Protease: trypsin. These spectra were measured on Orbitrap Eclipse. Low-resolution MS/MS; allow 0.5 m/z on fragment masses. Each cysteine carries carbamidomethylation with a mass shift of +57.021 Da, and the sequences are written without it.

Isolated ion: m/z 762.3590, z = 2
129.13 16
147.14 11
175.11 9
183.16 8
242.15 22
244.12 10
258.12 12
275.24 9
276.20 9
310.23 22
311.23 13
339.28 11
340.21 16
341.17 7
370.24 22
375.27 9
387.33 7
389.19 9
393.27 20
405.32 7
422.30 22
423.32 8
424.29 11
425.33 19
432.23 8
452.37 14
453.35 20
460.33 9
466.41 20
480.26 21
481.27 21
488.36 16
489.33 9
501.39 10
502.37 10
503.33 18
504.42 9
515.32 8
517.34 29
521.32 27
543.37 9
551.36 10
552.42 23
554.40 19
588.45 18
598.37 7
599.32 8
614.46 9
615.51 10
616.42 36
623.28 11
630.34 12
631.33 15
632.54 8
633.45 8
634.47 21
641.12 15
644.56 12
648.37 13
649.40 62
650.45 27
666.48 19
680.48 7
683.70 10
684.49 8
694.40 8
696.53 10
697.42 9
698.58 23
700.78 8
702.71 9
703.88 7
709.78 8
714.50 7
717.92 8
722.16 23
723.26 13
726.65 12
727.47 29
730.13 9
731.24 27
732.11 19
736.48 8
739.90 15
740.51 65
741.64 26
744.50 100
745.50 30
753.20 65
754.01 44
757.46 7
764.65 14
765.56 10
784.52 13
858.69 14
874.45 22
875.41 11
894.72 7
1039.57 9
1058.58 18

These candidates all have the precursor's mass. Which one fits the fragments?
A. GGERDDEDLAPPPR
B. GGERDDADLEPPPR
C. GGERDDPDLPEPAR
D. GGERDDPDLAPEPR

Choose A, GGERDDEDLAPPPR.

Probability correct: 0.95
Annotation: 175.11 y1; 466.41 y4; 894.72 y8; 641.12 y11²⁺; 244.12 b3; 515.32 b5; 630.34 b6; 874.45 b8; 1058.58 b10; 753.20 precursor-H2O²⁺; 875.41 b8 isotope